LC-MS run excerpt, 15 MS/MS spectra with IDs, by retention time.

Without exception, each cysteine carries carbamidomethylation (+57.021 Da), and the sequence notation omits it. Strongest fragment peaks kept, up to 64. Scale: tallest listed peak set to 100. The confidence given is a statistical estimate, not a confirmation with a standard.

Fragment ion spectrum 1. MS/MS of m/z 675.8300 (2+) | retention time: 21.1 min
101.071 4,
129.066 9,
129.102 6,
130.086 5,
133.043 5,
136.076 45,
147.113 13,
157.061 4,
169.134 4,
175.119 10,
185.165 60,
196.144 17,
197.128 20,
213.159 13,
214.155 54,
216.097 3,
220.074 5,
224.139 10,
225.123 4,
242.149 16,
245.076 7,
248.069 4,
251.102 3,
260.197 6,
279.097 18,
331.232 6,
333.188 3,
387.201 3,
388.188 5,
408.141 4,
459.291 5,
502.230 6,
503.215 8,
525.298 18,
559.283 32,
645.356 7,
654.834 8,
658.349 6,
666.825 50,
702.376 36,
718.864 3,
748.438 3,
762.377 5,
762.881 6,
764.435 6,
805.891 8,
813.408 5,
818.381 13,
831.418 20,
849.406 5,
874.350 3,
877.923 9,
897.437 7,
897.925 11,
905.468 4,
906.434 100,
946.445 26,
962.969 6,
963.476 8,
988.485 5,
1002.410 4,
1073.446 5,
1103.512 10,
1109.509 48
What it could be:
1. QIYDEGGEQALK	secure, 99%
Precursor mass error: -0.6 ppm
Fragment assignments:
m/z 101.071: a1
m/z 129.102: y1-H2O
m/z 130.086: y1-NH3
m/z 136.076: imm(Y)
m/z 147.113: y1
m/z 214.155: a2
m/z 224.139: b2-H2O
m/z 225.123: b2-NH3
m/z 242.149: b2
m/z 245.076: internal DE
m/z 251.102: internal YD-CO
m/z 260.197: y2
m/z 279.097: internal YD
m/z 331.232: y3
m/z 387.201: b3-H2O
m/z 388.188: b3-NH3
m/z 408.141: internal YDE
m/z 459.291: y4
m/z 502.230: b4-H2O
m/z 503.215: b4-NH3
m/z 645.356: y6
m/z 666.825: parent-H2O++
m/z 702.376: y7
m/z 813.408: y8-H2O
m/z 831.418: y8
m/z 874.350: b8-H2O
m/z 946.445: y9
m/z 1002.410: b9-H2O
m/z 1073.446: b10-H2O
m/z 1109.509: y10

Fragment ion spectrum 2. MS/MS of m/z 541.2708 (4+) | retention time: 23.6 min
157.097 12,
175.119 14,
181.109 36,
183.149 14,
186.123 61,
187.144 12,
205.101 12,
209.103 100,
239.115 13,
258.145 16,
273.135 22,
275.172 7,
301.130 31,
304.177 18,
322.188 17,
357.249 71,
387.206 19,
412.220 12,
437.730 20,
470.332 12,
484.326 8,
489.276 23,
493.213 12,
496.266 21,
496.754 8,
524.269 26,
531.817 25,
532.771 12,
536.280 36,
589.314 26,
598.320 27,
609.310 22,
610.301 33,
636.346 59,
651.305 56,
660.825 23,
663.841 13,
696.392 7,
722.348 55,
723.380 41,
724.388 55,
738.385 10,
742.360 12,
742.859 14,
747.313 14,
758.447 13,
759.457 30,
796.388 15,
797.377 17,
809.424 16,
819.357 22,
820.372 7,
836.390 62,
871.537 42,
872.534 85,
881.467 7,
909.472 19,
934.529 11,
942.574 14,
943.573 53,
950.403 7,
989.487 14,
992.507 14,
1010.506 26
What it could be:
1. GKPADKPDATLTMNADNFQK	probable, 90%
Precursor mass error: +3.1 ppm
Fragment assignments:
m/z 186.123: b2
m/z 258.145: y2-NH3
m/z 275.172: y2
m/z 412.220: internal KPAD
m/z 536.280: y4
m/z 589.314: b12-H2O++
m/z 598.320: b12++
m/z 651.305: y5
m/z 663.841: b13++
m/z 722.348: y6
m/z 819.357: y7-NH3
m/z 836.390: y7
m/z 950.403: y8-NH3

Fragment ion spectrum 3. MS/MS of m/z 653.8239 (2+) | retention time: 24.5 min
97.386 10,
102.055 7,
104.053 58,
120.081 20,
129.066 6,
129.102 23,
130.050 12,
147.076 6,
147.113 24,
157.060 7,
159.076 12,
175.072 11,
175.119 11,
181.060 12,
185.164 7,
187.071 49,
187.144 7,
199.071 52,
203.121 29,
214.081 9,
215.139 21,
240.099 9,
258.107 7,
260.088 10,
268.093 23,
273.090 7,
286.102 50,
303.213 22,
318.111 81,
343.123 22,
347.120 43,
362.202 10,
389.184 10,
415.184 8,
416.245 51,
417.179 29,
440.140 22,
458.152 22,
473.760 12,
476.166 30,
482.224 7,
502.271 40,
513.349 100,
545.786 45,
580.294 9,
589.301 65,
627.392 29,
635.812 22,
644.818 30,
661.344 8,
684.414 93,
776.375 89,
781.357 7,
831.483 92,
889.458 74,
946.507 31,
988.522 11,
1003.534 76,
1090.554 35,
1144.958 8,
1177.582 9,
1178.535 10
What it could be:
1. [Acetyl]-SSSGDFGNPLRK	secure, 99%
Precursor mass error: +1.5 ppm
Fragment assignments:
m/z 102.055: a1
m/z 120.081: imm(F)
m/z 129.102: y1-H2O
m/z 130.050: b1
m/z 147.076: internal SS-CO
m/z 147.113: y1
m/z 157.060: internal SS-H2O
m/z 175.072: internal SS
m/z 199.071: b2-H2O
m/z 260.088: internal SGD
m/z 286.102: b3-H2O
m/z 303.213: y2
m/z 343.123: b4-H2O
m/z 347.120: internal SSGD
m/z 416.245: y7++
m/z 458.152: b5-H2O
m/z 473.760: y8++
m/z 476.166: b5
m/z 502.271: y9++
m/z 513.349: y4
m/z 545.786: y10++
m/z 580.294: y11-H2O++
m/z 589.301: y11++
m/z 627.392: y5
m/z 644.818: parent-H2O++
m/z 684.414: y6
m/z 831.483: y7
m/z 946.507: y8
m/z 1003.534: y9
m/z 1090.554: y10
m/z 1177.582: y11

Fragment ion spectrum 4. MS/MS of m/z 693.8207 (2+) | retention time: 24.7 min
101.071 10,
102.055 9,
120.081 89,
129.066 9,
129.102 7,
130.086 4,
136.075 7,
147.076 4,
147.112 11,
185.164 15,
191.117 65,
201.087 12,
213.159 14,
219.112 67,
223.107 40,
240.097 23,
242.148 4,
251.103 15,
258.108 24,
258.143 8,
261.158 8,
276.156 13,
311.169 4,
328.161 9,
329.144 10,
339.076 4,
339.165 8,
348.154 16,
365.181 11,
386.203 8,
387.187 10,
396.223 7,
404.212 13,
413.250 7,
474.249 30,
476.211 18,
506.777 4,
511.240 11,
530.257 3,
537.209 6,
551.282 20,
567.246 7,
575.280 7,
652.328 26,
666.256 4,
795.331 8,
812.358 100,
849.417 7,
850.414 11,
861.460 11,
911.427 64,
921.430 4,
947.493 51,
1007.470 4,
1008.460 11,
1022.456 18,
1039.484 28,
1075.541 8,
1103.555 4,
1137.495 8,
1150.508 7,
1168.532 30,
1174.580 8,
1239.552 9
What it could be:
1. FAEQVCTFQEK	secure, 99%
Precursor mass error: -1.2 ppm
Fragment assignments:
m/z 101.071: imm(Q)
m/z 102.055: imm(E)
m/z 120.081: imm(F)
m/z 129.102: y1-H2O
m/z 130.086: y1-NH3
m/z 147.112: y1
m/z 191.117: a2
m/z 201.087: internal AE
m/z 219.112: b2
m/z 240.097: internal EQ-H2O
m/z 258.108: internal EQ
m/z 258.143: y2-H2O
m/z 276.156: y2
m/z 329.144: internal AEQ
m/z 348.154: b3
m/z 386.203: y3-H2O
m/z 387.187: y3-NH3
m/z 404.212: y3
m/z 476.211: b4
m/z 511.240: y8-H2O++
m/z 537.209: internal CTFQ
m/z 551.282: y4
m/z 575.280: b5
m/z 652.328: y5
m/z 795.331: y6-NH3
m/z 812.358: y6
m/z 911.427: y7
m/z 1022.456: y8-NH3
m/z 1039.484: y8
m/z 1150.508: y9-H2O
m/z 1168.532: y9
m/z 1239.552: y10

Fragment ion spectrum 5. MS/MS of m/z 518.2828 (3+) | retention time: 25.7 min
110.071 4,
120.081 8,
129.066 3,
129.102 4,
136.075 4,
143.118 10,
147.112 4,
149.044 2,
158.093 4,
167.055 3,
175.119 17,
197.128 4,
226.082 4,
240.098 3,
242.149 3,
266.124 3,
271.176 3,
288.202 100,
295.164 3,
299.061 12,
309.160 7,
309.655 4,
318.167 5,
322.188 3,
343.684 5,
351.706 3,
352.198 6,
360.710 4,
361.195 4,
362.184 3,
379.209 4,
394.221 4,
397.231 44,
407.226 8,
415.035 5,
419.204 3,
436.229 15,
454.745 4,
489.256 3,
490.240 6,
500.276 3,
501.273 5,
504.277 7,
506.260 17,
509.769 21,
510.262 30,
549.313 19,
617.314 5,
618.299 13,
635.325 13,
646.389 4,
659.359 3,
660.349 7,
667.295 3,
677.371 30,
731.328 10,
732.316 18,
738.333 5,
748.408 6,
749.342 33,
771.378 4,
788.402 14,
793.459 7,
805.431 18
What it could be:
1. QIHQQIQQLNFR	secure, 99%
Precursor mass error: -0.3 ppm
Fragment assignments:
m/z 110.071: imm(H)
m/z 120.081: imm(F)
m/z 158.093: y1-NH3
m/z 175.119: y1
m/z 242.149: b2
m/z 309.160: b5-H2O++
m/z 309.655: b5-NH3++
m/z 318.167: b5++
m/z 322.188: y2
m/z 361.195: b3-H2O
m/z 362.184: b3-NH3
m/z 379.209: b3
m/z 419.204: y3-NH3
m/z 436.229: y3
m/z 489.256: b4-H2O
m/z 490.240: b4-NH3
m/z 549.313: y4
m/z 617.314: b5-H2O
m/z 618.299: b5-NH3
m/z 635.325: b5
m/z 660.349: y5-NH3
m/z 677.371: y5
m/z 748.408: b6
m/z 788.402: y6-NH3
m/z 805.431: y6

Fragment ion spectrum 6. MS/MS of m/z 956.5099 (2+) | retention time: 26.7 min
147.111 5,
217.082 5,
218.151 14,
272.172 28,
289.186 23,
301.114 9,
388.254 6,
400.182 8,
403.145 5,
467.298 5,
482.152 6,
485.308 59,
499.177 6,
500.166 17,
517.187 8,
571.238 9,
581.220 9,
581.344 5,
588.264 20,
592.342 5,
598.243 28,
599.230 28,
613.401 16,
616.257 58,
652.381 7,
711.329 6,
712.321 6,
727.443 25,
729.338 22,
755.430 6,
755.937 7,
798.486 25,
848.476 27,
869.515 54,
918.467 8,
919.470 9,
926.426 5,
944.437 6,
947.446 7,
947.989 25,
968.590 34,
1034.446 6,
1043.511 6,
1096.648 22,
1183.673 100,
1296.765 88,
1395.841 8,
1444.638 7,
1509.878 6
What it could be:
1. SEGENVISQVAANKPVAAK	secure, 99%
Precursor mass error: -0.5 ppm
Fragment assignments:
m/z 147.111: y1
m/z 217.082: b2
m/z 218.151: y2
m/z 289.186: y3
m/z 301.114: internal GEN
m/z 388.254: y4
m/z 400.182: internal GENV
m/z 403.145: b4
m/z 485.308: y5
m/z 499.177: b5-H2O
m/z 500.166: b5-NH3
m/z 517.187: b5
m/z 588.264: a6
m/z 592.342: y12++
m/z 598.243: b6-H2O
m/z 599.230: b6-NH3
m/z 613.401: y6
m/z 616.257: b6
m/z 711.329: b7-H2O
m/z 712.321: b7-NH3
m/z 727.443: y7
m/z 729.338: b7
m/z 755.430: y15++
m/z 755.937: y15++ iso1
m/z 798.486: y8
m/z 848.476: y17++
m/z 869.515: y9
m/z 926.426: b9-H2O
m/z 944.437: b9
m/z 947.989: parent-NH3++
m/z 968.590: y10
m/z 1043.511: b10
m/z 1096.648: y11
m/z 1183.673: y12
m/z 1296.765: y13
m/z 1395.841: y14
m/z 1509.878: y15

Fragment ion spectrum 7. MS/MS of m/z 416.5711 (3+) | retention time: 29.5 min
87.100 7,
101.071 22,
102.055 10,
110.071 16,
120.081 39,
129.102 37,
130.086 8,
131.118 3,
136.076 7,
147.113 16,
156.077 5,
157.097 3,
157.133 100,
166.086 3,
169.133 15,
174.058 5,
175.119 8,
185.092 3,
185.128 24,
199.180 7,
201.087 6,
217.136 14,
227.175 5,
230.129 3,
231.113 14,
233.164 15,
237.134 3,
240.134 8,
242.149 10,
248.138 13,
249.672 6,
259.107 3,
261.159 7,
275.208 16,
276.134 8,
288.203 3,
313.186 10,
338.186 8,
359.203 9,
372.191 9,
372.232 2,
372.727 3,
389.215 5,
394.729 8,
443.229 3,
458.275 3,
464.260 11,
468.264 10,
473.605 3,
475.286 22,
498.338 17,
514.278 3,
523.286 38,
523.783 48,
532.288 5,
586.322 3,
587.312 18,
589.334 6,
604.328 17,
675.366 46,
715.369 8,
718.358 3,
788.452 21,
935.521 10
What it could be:
1. ALQFLAEAEKK	secure, 99%
Precursor mass error: -0.5 ppm
Fragment assignments:
m/z 101.071: imm(Q)
m/z 102.055: imm(E)
m/z 120.081: imm(F)
m/z 129.102: y1-H2O
m/z 130.086: y1-NH3
m/z 147.113: y1
m/z 157.133: a2
m/z 185.128: b2
m/z 201.087: internal AE
m/z 233.164: internal FL-CO
m/z 242.149: internal LQ
m/z 248.138: internal QF-CO
m/z 261.159: internal FL
m/z 275.208: y2
m/z 276.134: internal QF
m/z 313.186: b3
m/z 338.186: y6++
m/z 389.215: internal LQF
m/z 394.729: y7++
m/z 443.229: b4-NH3
m/z 468.264: y8++
m/z 475.286: y4
m/z 523.286: y9-H2O++
m/z 523.783: y9-NH3++
m/z 532.288: y9++
m/z 586.322: y5-H2O
m/z 604.328: y5
m/z 675.366: y6
m/z 788.452: y7
m/z 935.521: y8

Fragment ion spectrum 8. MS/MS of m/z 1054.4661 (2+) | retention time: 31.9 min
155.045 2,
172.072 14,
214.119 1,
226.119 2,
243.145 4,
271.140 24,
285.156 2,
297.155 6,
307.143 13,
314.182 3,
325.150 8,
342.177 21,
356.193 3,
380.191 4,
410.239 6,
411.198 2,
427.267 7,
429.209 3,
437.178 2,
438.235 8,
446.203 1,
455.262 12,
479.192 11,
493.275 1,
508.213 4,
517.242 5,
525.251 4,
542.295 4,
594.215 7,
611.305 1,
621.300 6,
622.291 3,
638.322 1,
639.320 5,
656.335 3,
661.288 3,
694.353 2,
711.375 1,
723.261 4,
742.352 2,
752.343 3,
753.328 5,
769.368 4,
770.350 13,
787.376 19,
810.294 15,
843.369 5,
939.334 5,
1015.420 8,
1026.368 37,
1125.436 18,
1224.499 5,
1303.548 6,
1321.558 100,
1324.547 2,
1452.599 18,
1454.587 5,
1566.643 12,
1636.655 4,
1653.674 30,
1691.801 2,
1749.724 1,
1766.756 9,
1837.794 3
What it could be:
1. GNVALSNMPVVSESEDGDCK	secure, 99%
Precursor mass error: -1.0 ppm
Fragment assignments:
m/z 155.045: b2-NH3
m/z 172.072: b2
m/z 214.119: internal NV
m/z 243.145: a3
m/z 271.140: b3
m/z 285.156: internal NVA
m/z 307.143: y2
m/z 314.182: a4
m/z 325.150: b4-NH3
m/z 342.177: b4
m/z 427.267: a5
m/z 438.235: b5-NH3
m/z 455.262: b5
m/z 479.192: y4
m/z 542.295: b6
m/z 594.215: y5
m/z 638.322: b7-H2O
m/z 656.335: b7
m/z 661.288: y12++
m/z 723.261: y6
m/z 769.368: b8-H2O
m/z 770.350: b8-NH3
m/z 787.376: b8
m/z 810.294: y7
m/z 939.334: y8
m/z 1026.368: y9
m/z 1125.436: y10
m/z 1224.499: y11
m/z 1303.548: y12-H2O
m/z 1321.558: y12
m/z 1452.599: y13
m/z 1566.643: y14
m/z 1636.655: y15-NH3
m/z 1653.674: y15
m/z 1749.724: y16-NH3
m/z 1766.756: y16
m/z 1837.794: y17

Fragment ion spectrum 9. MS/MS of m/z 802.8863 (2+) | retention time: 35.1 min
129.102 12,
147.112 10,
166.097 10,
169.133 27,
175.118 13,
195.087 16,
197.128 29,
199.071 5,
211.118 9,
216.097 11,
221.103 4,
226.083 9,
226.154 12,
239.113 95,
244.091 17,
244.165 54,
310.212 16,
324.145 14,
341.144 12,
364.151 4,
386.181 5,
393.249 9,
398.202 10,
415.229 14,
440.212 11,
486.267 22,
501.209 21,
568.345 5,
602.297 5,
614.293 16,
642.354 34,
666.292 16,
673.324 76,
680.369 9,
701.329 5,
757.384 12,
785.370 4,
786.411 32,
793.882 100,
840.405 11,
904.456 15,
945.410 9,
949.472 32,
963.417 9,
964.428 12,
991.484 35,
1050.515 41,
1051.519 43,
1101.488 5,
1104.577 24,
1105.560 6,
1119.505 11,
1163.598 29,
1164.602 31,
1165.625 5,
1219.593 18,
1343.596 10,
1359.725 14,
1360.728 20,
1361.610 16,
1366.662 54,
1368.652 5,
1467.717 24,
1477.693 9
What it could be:
1. HTFDLSFDGVAGNPK	secure, 99%
Precursor mass error: -3.1 ppm
Fragment assignments:
m/z 129.102: y1-H2O
m/z 147.112: y1
m/z 211.118: a2
m/z 221.103: b2-H2O
m/z 226.154: y2-H2O
m/z 239.113: b2
m/z 244.165: y2
m/z 364.151: internal TFD
m/z 386.181: b3
m/z 398.202: y4-NH3
m/z 415.229: y4
m/z 486.267: y5
m/z 501.209: b4
m/z 614.293: b5
m/z 642.354: y7
m/z 701.329: b6
m/z 757.384: y8
m/z 793.882: parent-H2O++
m/z 904.456: y9
m/z 945.410: b8-H2O
m/z 963.417: b8
m/z 991.484: y10
m/z 1101.488: b10-H2O
m/z 1104.577: y11
m/z 1119.505: b10
m/z 1219.593: y12
m/z 1343.596: b13-H2O
m/z 1361.610: b13
m/z 1366.662: y13
m/z 1467.717: y14
Looks chimeric with: NEPVLTYLPGSQER [z=2] - y1 175.118, b2 244.091, b3 341.144, b4 440.212, y6 673.324, y7 786.411, y8 949.472, y9 1050.515, y10 1163.598, y12 1359.725

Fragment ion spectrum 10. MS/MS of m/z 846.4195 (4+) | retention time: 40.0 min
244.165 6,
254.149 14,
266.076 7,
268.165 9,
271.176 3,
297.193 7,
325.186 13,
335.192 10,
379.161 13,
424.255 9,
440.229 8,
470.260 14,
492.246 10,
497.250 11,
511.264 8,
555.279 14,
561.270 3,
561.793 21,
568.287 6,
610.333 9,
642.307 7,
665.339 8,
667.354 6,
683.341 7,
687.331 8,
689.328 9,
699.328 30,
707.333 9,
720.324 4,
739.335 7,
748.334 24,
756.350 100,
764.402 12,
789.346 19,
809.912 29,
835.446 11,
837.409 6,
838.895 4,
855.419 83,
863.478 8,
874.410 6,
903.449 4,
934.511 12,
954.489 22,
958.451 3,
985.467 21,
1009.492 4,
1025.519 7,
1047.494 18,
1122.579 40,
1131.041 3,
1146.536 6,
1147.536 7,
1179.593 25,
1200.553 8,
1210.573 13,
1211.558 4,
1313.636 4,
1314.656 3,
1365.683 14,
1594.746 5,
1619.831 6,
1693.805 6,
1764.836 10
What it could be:
1. SLNKEDSTTAYNNGVVAPGVWGPAVVGGSGYSTK	secure, 99%
Precursor mass error: +0.3 ppm
Fragment assignments:
m/z 254.149: internal PGV
m/z 268.165: internal VAP
m/z 325.186: internal VAPG
m/z 335.192: y3
m/z 424.255: internal PAVVG
m/z 440.229: internal PGVW
m/z 497.250: internal PGVWG
m/z 555.279: y5
m/z 561.793: y12++
m/z 642.307: y6
m/z 683.341: y14++
m/z 687.331: b6
m/z 699.328: y7
m/z 748.334: b14++
m/z 756.350: y8
m/z 809.912: y17++
m/z 837.409: y9-H2O
m/z 838.895: b16-NH3++
m/z 855.419: y9
m/z 874.410: b17-NH3++
m/z 954.489: y10
m/z 958.451: b9-H2O
m/z 1009.492: b20++
m/z 1025.519: y11
m/z 1047.494: b10
m/z 1122.579: y12
m/z 1131.041: b22++
m/z 1179.593: y13
m/z 1365.683: y14
m/z 1594.746: b15
m/z 1693.805: b16
m/z 1764.836: b17

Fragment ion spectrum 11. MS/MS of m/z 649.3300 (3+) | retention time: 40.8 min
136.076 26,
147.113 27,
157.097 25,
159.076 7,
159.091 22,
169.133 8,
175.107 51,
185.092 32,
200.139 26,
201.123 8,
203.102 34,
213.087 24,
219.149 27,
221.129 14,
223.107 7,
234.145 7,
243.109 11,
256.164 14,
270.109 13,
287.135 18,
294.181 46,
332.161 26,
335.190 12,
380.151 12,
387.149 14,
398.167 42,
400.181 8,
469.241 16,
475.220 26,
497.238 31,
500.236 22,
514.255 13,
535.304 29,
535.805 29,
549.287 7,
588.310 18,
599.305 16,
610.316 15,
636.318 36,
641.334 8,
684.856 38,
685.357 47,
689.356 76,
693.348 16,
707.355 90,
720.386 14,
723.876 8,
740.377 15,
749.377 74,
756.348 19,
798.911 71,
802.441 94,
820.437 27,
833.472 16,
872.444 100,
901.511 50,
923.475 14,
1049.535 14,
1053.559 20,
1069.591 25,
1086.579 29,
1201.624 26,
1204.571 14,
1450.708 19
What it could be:
1. TTFVEYRPQTGSWVFK	probable, 90%
Precursor mass error: -2.7 ppm
Fragment assignments:
m/z 136.076: imm(Y)
m/z 147.113: y1
m/z 159.091: imm(W)
m/z 175.107: a2
m/z 185.092: b2-H2O
m/z 203.102: b2
m/z 287.135: internal QTG
m/z 294.181: y2
m/z 332.161: b3-H2O
m/z 684.856: y11++
m/z 685.357: y11++ iso1
m/z 740.377: y12-H2O++
m/z 749.377: y12++
m/z 798.911: y13++
m/z 872.444: y14++
m/z 1049.535: y9

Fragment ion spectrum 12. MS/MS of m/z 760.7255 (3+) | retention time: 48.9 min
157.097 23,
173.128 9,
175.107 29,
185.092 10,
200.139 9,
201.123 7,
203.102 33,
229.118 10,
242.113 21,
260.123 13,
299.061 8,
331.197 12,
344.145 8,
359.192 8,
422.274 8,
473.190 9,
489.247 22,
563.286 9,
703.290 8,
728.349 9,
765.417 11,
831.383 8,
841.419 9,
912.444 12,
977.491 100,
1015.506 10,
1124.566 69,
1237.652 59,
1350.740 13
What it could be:
1. TTGVVEDDLIIFPDDVEFKK	probable, 90%
Precursor mass error: -1.1 ppm
Fragment assignments:
m/z 157.097: internal GV
m/z 175.107: a2
m/z 185.092: b2-H2O
m/z 201.123: internal VE-CO
m/z 203.102: b2
m/z 229.118: internal VE
m/z 242.113: b3-H2O
m/z 260.123: b3
m/z 331.197: a4
m/z 344.145: internal VED
m/z 359.192: b4
m/z 422.274: y3
m/z 473.190: internal EDDL
m/z 489.247: y8++
m/z 703.290: internal PDDVEF
m/z 765.417: y6
m/z 912.444: b9-H2O
m/z 977.491: y8
m/z 1124.566: y9
m/z 1237.652: y10
m/z 1350.740: y11

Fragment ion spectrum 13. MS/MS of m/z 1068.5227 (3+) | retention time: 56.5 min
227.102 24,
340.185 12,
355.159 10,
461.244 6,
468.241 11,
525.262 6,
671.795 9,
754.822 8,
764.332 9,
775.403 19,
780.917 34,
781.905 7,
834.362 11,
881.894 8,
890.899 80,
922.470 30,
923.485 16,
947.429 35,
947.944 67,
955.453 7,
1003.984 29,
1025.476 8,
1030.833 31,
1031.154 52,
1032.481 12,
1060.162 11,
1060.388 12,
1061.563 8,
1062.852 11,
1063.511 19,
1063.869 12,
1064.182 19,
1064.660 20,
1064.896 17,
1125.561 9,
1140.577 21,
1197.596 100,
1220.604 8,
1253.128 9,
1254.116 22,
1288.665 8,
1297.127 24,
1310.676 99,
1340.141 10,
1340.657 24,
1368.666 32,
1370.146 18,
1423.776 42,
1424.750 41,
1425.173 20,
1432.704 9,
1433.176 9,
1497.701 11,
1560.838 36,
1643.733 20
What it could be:
1. LPEQGSSGAQEEETTVHIIGAFFSVQSAQR	probable, 90%
Precursor mass error: -2.1 ppm
Fragment assignments:
m/z 227.102: internal PE
m/z 340.185: b3
m/z 355.159: internal PEQ
m/z 461.244: y4
m/z 468.241: b4
m/z 525.262: b5
m/z 775.403: y7
m/z 780.917: y14++
m/z 881.894: b17-H2O++
m/z 890.899: b17++
m/z 922.470: y8
m/z 947.429: b18++
m/z 955.453: b10
m/z 1003.984: b19++
m/z 1030.833: y29+++
m/z 1032.481: b20++
m/z 1062.852: parent-NH3+++
m/z 1140.577: y10
m/z 1197.596: y11
m/z 1253.128: y23++
m/z 1310.676: y12
m/z 1340.141: y25++
m/z 1368.666: y26++
m/z 1423.776: y13
m/z 1432.704: y27++
m/z 1560.838: y14
m/z 1643.733: b16

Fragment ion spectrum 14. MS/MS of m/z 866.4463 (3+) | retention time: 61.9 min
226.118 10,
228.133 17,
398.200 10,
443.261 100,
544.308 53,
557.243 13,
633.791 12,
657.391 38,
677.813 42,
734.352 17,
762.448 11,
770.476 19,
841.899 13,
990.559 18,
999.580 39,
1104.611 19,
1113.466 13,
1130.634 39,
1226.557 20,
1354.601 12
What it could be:
1. ALSNCHGPEFLQLMTQLITPQAK	probable, 90%
Precursor mass error: +1.1 ppm
Fragment assignments:
m/z 226.118: internal PQ
m/z 398.200: internal TPQA
m/z 443.261: y4
m/z 544.308: y5
m/z 557.243: b10++
m/z 657.391: y6
m/z 677.813: b12++
m/z 734.352: b13++
m/z 770.476: y7
m/z 999.580: y9
m/z 1113.466: b10
m/z 1130.634: y10
m/z 1226.557: b11
m/z 1354.601: b12

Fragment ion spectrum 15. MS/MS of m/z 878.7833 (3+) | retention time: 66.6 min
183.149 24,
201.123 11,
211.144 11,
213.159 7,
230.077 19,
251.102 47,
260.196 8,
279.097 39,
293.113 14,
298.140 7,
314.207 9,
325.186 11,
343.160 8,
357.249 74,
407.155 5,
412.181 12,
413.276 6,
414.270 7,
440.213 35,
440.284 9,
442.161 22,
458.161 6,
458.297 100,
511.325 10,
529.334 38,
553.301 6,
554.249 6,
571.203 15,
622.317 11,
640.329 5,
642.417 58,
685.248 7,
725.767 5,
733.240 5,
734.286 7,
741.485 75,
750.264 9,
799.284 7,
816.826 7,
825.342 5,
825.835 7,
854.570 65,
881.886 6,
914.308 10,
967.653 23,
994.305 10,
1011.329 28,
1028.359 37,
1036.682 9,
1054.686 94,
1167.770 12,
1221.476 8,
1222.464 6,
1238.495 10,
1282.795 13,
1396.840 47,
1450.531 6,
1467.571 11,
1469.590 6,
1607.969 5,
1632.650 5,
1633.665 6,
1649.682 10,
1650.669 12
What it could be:
1. DYYENNDNPINDISILVLATPIK	secure, 99%
Precursor mass error: +2.1 ppm
Fragment assignments:
m/z 183.149: internal PI-CO
m/z 201.123: internal IS
m/z 211.144: internal PI
m/z 213.159: internal LV
m/z 230.077: internal ND
m/z 251.102: a2
m/z 260.196: y2
m/z 279.097: b2
m/z 293.113: internal YE
m/z 314.207: internal ISI
m/z 325.186: internal NPI
m/z 343.160: internal IND
m/z 357.249: y3
m/z 407.155: internal YEN
m/z 413.276: internal SILV
m/z 440.213: internal DNPI
m/z 440.284: y4-H2O
m/z 442.161: b3
m/z 458.161: internal NNDN
m/z 458.297: y4
m/z 511.325: y5-H2O
m/z 529.334: y5
m/z 553.301: internal PINDI
m/z 571.203: b4
m/z 640.329: internal PINDIS
m/z 642.417: y6
m/z 685.248: b5
m/z 741.485: y7
m/z 799.284: b6
m/z 854.570: y8
m/z 914.308: b7
m/z 967.653: y9
m/z 1011.329: b8-NH3
m/z 1028.359: b8
m/z 1036.682: y10-H2O
m/z 1054.686: y10
m/z 1167.770: y11
m/z 1221.476: b10-NH3
m/z 1238.495: b10
m/z 1282.795: y12
m/z 1396.840: y13
m/z 1450.531: b12-NH3
m/z 1467.571: b12
m/z 1649.682: b14-H2O

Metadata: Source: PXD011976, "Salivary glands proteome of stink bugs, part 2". The specimen is from Nezara viridula. Recorded for this sample: material: salivary glands; sex and stage: mature female; extract: soluble protein extract, trypsin digest. Protease used: trypsin. Spectra were acquired on Q Exactive Plus.